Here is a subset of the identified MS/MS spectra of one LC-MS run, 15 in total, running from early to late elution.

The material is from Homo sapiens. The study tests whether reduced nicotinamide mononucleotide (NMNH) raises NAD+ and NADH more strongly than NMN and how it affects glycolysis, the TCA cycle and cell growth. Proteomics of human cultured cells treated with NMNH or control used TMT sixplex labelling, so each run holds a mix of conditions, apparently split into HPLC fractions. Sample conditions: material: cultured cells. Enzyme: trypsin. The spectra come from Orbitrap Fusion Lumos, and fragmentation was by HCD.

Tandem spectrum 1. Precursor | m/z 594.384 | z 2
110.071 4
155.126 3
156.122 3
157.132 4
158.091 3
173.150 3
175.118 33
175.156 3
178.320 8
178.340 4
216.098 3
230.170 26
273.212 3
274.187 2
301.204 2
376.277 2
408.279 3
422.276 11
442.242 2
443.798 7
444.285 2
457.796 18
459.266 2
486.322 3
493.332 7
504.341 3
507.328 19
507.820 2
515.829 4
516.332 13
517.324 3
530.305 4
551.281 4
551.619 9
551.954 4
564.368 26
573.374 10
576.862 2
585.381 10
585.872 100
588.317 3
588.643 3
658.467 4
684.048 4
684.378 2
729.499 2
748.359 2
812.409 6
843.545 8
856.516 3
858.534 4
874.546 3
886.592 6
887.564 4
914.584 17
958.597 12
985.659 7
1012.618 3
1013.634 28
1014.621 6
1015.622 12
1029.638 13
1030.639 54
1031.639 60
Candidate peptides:
  [+229.1629]-AK[+229.1629]ANAVR [0.99]
PTMs: a TMT 6/10/11-plex tag on the N-terminus and a TMT 6/10/11-plex tag on K2; Bonds covered: 6 of 6
Peak assignments: 585.872 precursor-NH3(2+), 175.118 y1, 230.170 tag ion, 507.328 b6(2+), 457.796 b5(2+), 914.584 b5, 422.276 b4(2+), 585.381 precursor-H2O(2+), 843.545 b4, 886.592 a5, 658.467 b2, 887.564 y6, 530.305 y5, 273.212 a1, 158.091 y1-NH3, 274.187 y2, 301.204 b1, 729.499 b3, 459.266 y4, 444.285 y6(2+), 442.242 y4-NH3

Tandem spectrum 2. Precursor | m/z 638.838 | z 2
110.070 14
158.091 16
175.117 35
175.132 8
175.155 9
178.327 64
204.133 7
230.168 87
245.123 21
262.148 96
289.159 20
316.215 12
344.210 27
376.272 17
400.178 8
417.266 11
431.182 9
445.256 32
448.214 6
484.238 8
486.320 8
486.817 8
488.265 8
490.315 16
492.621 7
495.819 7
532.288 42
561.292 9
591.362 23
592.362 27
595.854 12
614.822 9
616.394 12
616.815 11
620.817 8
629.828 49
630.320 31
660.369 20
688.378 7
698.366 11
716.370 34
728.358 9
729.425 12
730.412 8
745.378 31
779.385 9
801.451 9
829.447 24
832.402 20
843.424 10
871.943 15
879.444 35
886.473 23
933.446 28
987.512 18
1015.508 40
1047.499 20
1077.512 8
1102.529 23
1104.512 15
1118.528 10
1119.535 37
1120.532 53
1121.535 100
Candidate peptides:
  [+229.1629]-NTSPSLGESR [0.99]
PTMs: a TMT 6/10/11-plex tag on the N-terminus; Bonds covered: 8 of 9
Peak assignments: 262.148 y2, 230.168 tag ion, 629.828 precursor-H2O(2+), 532.288 b3, 1015.508 b8, 175.117 y1, 716.370 b5, 445.256 b2, 630.320 precursor-NH3(2+), 745.378 y7, 933.446 y9, 344.210 b1, 829.447 b6, 886.473 b7, 245.123 y2-NH3, 832.402 y8, 158.091 y1-NH3, 316.215 a1, 417.266 a2, 698.366 b5-H2O, 431.182 y4-NH3, 728.358 y7-NH3, 561.292 y5, 484.238 int. PSLGE, 688.378 a5, 448.214 y4

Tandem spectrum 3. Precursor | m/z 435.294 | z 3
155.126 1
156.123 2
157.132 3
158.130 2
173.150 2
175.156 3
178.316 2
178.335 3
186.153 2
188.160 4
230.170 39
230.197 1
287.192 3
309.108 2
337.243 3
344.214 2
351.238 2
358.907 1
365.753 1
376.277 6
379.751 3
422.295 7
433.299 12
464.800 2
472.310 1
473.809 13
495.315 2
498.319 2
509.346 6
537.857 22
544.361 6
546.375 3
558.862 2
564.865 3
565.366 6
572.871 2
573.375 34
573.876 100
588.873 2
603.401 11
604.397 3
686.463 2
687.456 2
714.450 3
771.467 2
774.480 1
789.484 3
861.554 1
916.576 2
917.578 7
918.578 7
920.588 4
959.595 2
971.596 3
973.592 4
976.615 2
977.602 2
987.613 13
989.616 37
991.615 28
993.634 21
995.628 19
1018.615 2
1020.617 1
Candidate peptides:
  [+229.1629]-GGK[+229.1629]GLGK[+229.1629] [0.90]
PTMs: a TMT 6/10/11-plex tag on the N-terminus, a TMT 6/10/11-plex tag on K3 and a TMT 6/10/11-plex tag on K7; Bonds covered: 6 of 6
Peak assignments: 230.170 tag ion, 433.299 y2, 603.401 y4, 376.277 y1, 509.346 y6(2+), 546.375 y3, 379.751 b4(2+), 287.192 b1, 344.214 b2, 464.800 b6(2+), 351.238 b3(2+)

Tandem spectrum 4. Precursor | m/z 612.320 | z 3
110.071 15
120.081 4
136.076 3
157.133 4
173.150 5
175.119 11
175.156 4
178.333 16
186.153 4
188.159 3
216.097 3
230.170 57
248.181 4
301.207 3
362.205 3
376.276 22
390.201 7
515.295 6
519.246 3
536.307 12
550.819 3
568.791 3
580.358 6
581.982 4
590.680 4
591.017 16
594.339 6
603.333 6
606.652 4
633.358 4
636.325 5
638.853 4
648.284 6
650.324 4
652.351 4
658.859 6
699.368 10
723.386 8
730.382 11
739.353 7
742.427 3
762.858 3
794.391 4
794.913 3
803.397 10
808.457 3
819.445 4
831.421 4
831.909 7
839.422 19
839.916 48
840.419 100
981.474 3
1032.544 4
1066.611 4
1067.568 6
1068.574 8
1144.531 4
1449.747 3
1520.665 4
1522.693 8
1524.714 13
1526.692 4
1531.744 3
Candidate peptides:
  [+229.1629]-C[+57.0215]EEMK[+229.1629]YC[+57.0215]K[+229.1629] [0.99]
PTMs: a TMT 6/10/11-plex tag on the N-terminus, carbamidomethylation on C1, a TMT 6/10/11-plex tag on K5, carbamidomethylation on C7 and a TMT 6/10/11-plex tag on K8; Bonds covered: 6 of 7
Peak assignments: 230.170 tag ion, 376.276 y1, 536.307 y2, 699.368 y3, 723.386 y7(2+), 390.201 b1, 594.339 y5(2+), 648.284 b3, 658.859 y6(2+), 606.652 precursor-NH3(3+), 650.324 b6(2+), 568.791 b5(2+), 136.076 imm. Y, 362.205 a1, 519.246 b2

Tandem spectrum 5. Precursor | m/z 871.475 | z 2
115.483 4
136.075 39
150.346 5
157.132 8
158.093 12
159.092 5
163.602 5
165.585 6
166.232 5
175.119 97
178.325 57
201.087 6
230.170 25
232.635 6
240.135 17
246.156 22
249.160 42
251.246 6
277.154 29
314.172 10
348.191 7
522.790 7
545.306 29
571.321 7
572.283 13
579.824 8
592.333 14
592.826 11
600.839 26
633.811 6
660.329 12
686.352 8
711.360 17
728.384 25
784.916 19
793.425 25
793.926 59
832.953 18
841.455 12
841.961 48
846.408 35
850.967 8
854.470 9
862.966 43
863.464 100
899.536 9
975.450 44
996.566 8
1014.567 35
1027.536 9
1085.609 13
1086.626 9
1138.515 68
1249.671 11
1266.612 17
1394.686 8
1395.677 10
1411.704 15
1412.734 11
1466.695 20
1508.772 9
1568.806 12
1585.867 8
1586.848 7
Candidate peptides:
  [+42.0106]-AVTLDK[+229.1629]DAYYRR [0.99]
PTMs: acetylation on the N-terminus and a TMT 6/10/11-plex tag on K6; Bonds covered: 7 of 11
Peak assignments: 175.119 y1, 862.966 precursor-NH3(2+), 136.075 imm. Y, 1014.567 b7, 600.839 y7(2+), 230.170 tag ion, 728.384 y5, 711.360 y5-NH3, 1411.704 b10, 592.333 y7-NH3(2+), 1085.609 b8, 158.093 y1-NH3, 314.172 b3, 1395.677 b10-NH3 13C, 899.536 b6, 996.566 b7-H2O, 1394.686 b10-NH3

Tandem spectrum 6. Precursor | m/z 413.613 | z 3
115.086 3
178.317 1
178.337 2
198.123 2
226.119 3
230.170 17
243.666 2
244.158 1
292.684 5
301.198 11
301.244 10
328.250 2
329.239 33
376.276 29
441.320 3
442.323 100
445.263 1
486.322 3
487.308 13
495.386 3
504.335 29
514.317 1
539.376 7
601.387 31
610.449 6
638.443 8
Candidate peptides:
  [+229.1629]-VLPVPQK[+229.1629] [0.99]
PTMs: a TMT 6/10/11-plex tag on the N-terminus and a TMT 6/10/11-plex tag on K7; Bonds covered: 6 of 6
Peak assignments: 442.323 b2, 329.239 b1, 601.387 y3, 376.276 y1, 504.335 y2, 230.170 tag ion, 487.308 y2-NH3, 301.198 y3(2+), 301.244 a1, 638.443 b4, 539.376 b3, 610.449 a4, 292.684 y3-NH3(2+), 226.119 int. PQ, 486.322 y2-H2O, 198.123 int. PQ-CO, 244.158 y2-NH3(2+)

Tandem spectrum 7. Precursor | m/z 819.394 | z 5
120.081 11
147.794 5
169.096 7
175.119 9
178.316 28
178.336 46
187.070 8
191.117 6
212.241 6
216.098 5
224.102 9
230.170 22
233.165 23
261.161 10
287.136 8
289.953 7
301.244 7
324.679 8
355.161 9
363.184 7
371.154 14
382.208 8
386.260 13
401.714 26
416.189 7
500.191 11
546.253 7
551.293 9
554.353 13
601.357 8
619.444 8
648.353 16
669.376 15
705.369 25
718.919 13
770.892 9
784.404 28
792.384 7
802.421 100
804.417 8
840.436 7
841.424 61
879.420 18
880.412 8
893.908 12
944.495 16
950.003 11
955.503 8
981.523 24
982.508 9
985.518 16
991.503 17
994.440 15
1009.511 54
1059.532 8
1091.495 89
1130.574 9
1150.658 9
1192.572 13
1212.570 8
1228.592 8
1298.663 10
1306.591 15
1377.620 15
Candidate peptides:
  [+229.1629]-VGPADDGPAPSGEEEGEGGGEAGGK[+229.1629]EPAADAAPGPSAAFR [0.90]
PTMs: a TMT 6/10/11-plex tag on the N-terminus and a TMT 6/10/11-plex tag on K25; Bonds covered: 15 of 39
Peak assignments: 802.421 y8, 841.424 b7, 1009.511 b9, 784.404 b6, 401.714 y8(2+), 705.369 y7, 981.523 a9, 230.170 tag ion, 991.503 b9-H2O, 648.353 y6, 985.518 y19(2+), 944.495 y10, 669.376 b5, 371.154 int. PSGE, 386.260 b2, 554.353 b4, 120.081 imm. F, 950.003 y18(2+), 175.119 y1, 355.161 int. PAAD, 551.293 y5, 1059.532 y11, 324.679 y6(2+), 187.070 int. AD, 301.244 a1, 169.096 int. PA

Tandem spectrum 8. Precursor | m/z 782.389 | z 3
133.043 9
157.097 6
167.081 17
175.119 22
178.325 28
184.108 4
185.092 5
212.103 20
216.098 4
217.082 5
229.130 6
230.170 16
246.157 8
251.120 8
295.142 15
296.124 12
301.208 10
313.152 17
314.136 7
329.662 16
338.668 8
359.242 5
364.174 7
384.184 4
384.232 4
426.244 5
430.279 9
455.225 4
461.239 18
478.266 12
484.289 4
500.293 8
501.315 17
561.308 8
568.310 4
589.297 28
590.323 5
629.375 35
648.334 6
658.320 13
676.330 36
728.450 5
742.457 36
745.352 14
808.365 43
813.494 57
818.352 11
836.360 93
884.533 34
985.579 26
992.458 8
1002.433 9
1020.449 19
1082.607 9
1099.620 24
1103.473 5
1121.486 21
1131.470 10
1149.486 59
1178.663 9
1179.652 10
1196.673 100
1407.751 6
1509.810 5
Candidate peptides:
  [+229.1629]-AC[+57.0215]QSC[+57.0215]PSEPNTAALQAALAR [0.99]
PTMs: a TMT 6/10/11-plex tag on the N-terminus, carbamidomethylation on C2 and carbamidomethylation on C5; Bonds covered: 18 of 19
Peak assignments: 1196.673 y12, 836.360 b5, 1149.486 b8, 813.494 y8, 808.365 a5, 742.457 y7, 676.330 b4, 629.375 y6, 884.533 y9, 589.297 b3, 985.579 y10, 1099.620 y11, 175.119 y1, 1121.486 a8, 212.103 int. PN, 1020.449 b7, 461.239 b2, 167.081 int. PS-H2O, 313.152 int. PNT, 501.315 y5, 230.170 tag ion, 295.142 int. PNT-H2O, 658.320 b4-H2O, 296.124 int. PSE-H2O, 818.352 b5-H2O, 1131.470 b8-H2O, 1179.652 y12-NH3, 301.208 b1, 1178.663 y12-H2O, 133.043 imm. C(cam), 1002.433 b7-H2O, 1082.607 y11-NH3, 430.279 y4, 246.157 y2, 561.308 a3, 314.136 int. PSE, 648.334 a4, 157.097 int. PS-CO, 229.130 y2-NH3, 359.242 y3, 1509.810 y15, 185.092 int. PS, 217.082 int. SE, 590.323 y12-NH3(2+), 455.225 int. PNTAA, 216.098 int. QS, 484.289 y5-NH3, 568.310 int. PNTAAL, 184.108 int. PN-CO

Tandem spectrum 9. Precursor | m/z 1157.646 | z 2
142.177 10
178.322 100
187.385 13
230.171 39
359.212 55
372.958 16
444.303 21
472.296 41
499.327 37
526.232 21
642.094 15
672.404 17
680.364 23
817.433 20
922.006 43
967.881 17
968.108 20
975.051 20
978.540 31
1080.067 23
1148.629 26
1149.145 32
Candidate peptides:
  [+229.1629]-ELPAQK[+229.1629]WWHTGALYR [0.90]
PTMs: a TMT 6/10/11-plex tag on the N-terminus and a TMT 6/10/11-plex tag on K6; Bonds covered: 4 of 14
Peak assignments: 359.212 b1, 922.006 y13(2+), 472.296 b2, 230.171 tag ion, 1149.145 precursor-NH3(2+), 978.540 y14(2+), 1148.629 precursor-H2O(2+), 680.364 y6, 444.303 a2, 817.433 y7, 672.404 int. QK[+229.1629]W

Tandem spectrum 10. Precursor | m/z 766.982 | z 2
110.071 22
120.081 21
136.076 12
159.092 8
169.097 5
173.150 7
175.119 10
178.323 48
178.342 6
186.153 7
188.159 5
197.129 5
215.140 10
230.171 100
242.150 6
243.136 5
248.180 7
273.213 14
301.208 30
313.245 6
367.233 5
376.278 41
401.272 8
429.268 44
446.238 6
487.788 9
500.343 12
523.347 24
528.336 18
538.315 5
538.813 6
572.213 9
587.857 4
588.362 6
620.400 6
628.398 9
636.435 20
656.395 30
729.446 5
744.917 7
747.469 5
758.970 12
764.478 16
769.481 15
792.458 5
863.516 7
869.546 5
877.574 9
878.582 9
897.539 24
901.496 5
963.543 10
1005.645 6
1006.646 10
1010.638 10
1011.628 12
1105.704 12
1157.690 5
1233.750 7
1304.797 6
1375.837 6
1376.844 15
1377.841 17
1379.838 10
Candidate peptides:
  [+229.1629]-AQVQLQLFK[+229.1629] [0.99]
PTMs: a TMT 6/10/11-plex tag on the N-terminus and a TMT 6/10/11-plex tag on K9; Bonds covered: 8 of 8
Peak assignments: 230.171 tag ion, 429.268 b2, 376.278 y1, 656.395 b4, 301.208 b1, 523.347 y2, 897.539 b6, 120.081 imm. F, 636.435 y3, 528.336 b3, 769.481 b5, 273.213 a1, 500.343 a3, 878.582 y5 13C, 877.574 y5, 628.398 a4, 401.272 a2, 242.150 int. QL, 747.469 y4-NH3, 869.546 a6, 1157.690 b8

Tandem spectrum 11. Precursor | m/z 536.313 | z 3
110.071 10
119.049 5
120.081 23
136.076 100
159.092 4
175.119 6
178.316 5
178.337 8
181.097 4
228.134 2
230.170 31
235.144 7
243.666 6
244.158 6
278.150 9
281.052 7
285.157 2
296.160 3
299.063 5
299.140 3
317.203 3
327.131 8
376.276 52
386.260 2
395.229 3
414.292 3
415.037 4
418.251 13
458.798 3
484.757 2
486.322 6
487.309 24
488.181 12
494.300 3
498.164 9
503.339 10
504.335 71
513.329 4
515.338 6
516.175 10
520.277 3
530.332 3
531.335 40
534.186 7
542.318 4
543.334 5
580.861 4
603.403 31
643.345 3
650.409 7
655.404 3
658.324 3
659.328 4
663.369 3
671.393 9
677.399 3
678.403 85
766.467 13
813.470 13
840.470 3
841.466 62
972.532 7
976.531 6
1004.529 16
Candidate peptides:
  [+229.1629]-STIFYYVQK[+229.1629] [0.99]
PTMs: a TMT 6/10/11-plex tag on the N-terminus and a TMT 6/10/11-plex tag on K9; Bonds covered: 8 of 8
Peak assignments: 136.076 imm. Y, 678.403 b4, 504.335 y2, 841.466 b5, 376.276 y1, 531.335 b3, 230.170 tag ion, 603.403 y3, 487.309 y2-NH3, 120.081 imm. F, 1004.529 b6, 766.467 y4, 418.251 b2, 813.470 a5, 503.339 a3, 650.409 a4, 244.158 y2-NH3(2+), 486.322 y2-H2O, 976.531 a6, 513.329 b3-H2O, 317.203 b1, 228.134 int. VQ

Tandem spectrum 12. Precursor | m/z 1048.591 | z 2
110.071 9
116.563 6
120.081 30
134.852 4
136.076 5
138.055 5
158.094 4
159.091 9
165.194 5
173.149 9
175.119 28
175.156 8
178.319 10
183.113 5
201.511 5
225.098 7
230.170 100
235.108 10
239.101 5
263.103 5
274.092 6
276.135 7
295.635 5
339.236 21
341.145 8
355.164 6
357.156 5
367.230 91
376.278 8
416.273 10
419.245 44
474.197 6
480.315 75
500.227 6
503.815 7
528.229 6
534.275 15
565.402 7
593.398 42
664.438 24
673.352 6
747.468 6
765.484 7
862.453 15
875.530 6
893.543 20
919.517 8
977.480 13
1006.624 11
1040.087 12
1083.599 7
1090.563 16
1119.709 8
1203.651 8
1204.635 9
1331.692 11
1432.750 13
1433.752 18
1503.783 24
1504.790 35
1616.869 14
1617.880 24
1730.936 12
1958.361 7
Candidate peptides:
  [+229.1629]-HLIATQLLSNLEDIMR [0.99]
PTMs: a TMT 6/10/11-plex tag on the N-terminus; Bonds covered: 11 of 15
Peak assignments: 230.170 tag ion, 367.230 b1, 480.315 b2, 419.245 y3, 593.398 b3, 1504.790 y13 13C, 175.119 y1, 1617.880 y14 13C, 1503.783 y13, 664.438 b4, 339.236 a1, 893.543 b6, 1433.752 y12 13C, 1090.563 y9, 534.275 y4, 1616.869 y14, 1432.750 y12, 977.480 y8, 1040.087 precursor-NH3(2+), 1006.624 b7, 1331.692 y11, 110.071 imm. H, 1119.709 b8, 1203.651 y10, 765.484 b5, 565.402 a3, 747.468 b5-H2O, 875.530 b6-H2O, 158.094 y1-NH3

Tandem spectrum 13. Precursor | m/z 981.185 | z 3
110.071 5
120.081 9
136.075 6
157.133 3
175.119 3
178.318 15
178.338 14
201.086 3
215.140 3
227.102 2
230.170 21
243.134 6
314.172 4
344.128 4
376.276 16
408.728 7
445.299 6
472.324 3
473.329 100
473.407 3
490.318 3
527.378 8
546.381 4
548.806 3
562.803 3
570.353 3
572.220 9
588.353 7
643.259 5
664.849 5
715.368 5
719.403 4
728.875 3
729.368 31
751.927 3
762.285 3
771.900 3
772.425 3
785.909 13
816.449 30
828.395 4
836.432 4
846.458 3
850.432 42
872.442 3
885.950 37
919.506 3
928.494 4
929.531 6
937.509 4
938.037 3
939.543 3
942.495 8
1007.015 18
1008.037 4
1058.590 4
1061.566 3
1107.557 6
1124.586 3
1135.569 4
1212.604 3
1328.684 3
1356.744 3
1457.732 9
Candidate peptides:
  [+229.1629]-IREYFGEFGEIEAIELPMDPK[+229.1629] [0.99]
PTMs: a TMT 6/10/11-plex tag on the N-terminus and a TMT 6/10/11-plex tag on K21; Bonds covered: 13 of 20
Peak assignments: 473.329 y2, 850.432 b12(2+), 885.950 b13(2+), 729.368 b10(2+), 816.449 y5, 230.170 tag ion, 1007.015 b15(2+), 376.276 y1, 785.909 b11(2+), 1457.732 b10, 120.081 imm. F, 942.495 b14(2+), 408.728 y5(2+), 588.353 y3, 136.075 imm. Y, 1107.557 b7-NH3, 243.134 int. EI, 929.531 y6, 664.849 b9(2+), 314.172 int. IEA, 344.128 int. PMD, 1058.590 y7, 719.403 y4, 562.803 b7(2+), 215.140 int. EI-CO, 1328.684 b9, 1124.586 b7, 570.353 y3-H2O, 201.086 int. EA

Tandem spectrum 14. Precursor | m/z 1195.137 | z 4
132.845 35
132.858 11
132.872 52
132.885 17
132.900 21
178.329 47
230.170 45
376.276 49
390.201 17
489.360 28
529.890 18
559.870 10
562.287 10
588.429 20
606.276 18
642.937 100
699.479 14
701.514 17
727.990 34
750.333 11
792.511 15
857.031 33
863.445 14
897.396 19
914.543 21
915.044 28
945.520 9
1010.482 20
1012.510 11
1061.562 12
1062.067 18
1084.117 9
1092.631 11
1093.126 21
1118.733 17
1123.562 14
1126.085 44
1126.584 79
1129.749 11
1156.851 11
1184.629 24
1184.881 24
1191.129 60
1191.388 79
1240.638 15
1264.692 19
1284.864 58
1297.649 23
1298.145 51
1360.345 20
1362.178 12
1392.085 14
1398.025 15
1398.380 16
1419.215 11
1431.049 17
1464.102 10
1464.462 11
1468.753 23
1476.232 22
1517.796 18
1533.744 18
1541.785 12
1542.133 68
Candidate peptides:
  [+229.1629]-C[+57.0215]SEGSFLLTTFPRPVTVEPMDQLDDEEGLPEK[+229.1629]LVIK[+229.1629] [0.99]
PTMs: a TMT 6/10/11-plex tag on the N-terminus, carbamidomethylation on C1, a TMT 6/10/11-plex tag on K32 and a TMT 6/10/11-plex tag on K36; Bonds covered: 21 of 35
Peak assignments: 642.937 y7(2+), 1126.584 b18(2+) 13C, 1284.864 y7, 1298.145 b21(2+) 13C, 376.276 y1, 230.170 tag ion, 1126.085 b18(2+), 727.990 y9(2+), 857.031 y11(2+), 915.044 y12(2+) 13C, 489.360 y2, 1297.649 b21(2+), 1093.126 y15(2+) 13C, 914.543 y12(2+), 588.429 y3, 1010.482 b7, 897.396 b6, 529.890 y5(2+), 1062.067 b17(2+) 13C, 606.276 b3, 390.201 b1, 701.514 y4, 792.511 y10(2+), 863.445 b13(2+), 699.479 y8(2+), 1123.562 b8, 1061.562 b17(2+), 750.333 b5, 1092.631 y15(2+), 1084.117 y15-NH3(2+)

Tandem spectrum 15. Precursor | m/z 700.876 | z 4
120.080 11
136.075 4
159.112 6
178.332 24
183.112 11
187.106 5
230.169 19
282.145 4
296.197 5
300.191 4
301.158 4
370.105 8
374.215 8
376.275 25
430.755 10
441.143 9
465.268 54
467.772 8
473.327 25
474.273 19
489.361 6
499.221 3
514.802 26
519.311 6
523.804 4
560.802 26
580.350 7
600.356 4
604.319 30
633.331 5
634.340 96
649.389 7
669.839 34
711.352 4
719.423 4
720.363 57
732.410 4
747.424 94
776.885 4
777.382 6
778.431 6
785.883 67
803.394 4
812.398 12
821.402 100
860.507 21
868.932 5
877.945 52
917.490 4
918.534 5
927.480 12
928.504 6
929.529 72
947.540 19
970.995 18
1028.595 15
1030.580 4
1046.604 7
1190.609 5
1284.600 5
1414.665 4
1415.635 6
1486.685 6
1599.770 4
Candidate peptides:
  [+229.1629]-FAADIISVLAMTMSGEREC[+57.0215]LK[+229.1629] [0.99]
PTMs: a TMT 6/10/11-plex tag on the N-terminus, carbamidomethylation on C19 and a TMT 6/10/11-plex tag on K21; Bonds covered: 17 of 20
Peak assignments: 821.402 y12(2+), 634.340 b4, 747.424 b5, 929.529 b7-H2O, 785.883 y11(2+), 720.363 y10(2+), 877.945 y13(2+), 669.839 y9(2+), 604.319 y8(2+), 560.802 y7(2+), 376.275 y1, 860.507 b6, 230.169 tag ion, 947.540 b7, 970.995 y15(2+), 1028.595 b8-H2O, 812.398 y12-H2O(2+), 927.480 y14(2+), 120.080 imm. F, 467.772 y5(2+), 649.389 y3, 1046.604 b8, 778.431 y4, 159.112 int. SV-CO, 489.361 y2, 777.382 y11-H2O(2+) 13C, 519.311 b3, 868.932 y13-H2O(2+), 1190.609 y8-NH3, 187.106 int. SV, 776.885 y11-H2O(2+), 300.191 int. ISV, 711.352 y10-H2O(2+)